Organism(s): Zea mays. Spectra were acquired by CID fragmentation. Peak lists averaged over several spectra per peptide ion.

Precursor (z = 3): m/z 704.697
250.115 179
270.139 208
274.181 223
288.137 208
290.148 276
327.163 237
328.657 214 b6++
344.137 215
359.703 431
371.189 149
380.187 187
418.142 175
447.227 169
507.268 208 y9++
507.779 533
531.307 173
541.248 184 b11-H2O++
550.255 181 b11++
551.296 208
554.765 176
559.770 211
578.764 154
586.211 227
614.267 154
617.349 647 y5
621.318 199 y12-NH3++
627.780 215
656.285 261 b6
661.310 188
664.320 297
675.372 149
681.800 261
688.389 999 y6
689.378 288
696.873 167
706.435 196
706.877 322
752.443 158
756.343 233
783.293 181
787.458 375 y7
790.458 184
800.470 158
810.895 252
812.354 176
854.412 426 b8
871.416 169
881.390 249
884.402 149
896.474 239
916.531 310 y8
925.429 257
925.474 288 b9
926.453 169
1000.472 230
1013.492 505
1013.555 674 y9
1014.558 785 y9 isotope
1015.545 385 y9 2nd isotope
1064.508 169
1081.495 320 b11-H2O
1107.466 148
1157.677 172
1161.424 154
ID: LGSTHC(cam)VVASSPEVASELIR (very likely)
Modified residues: carbamidomethylation on C6
Calculated monoisotopic mass: 2111.0681 Da
Backbone bonds with an ion: 8 of 19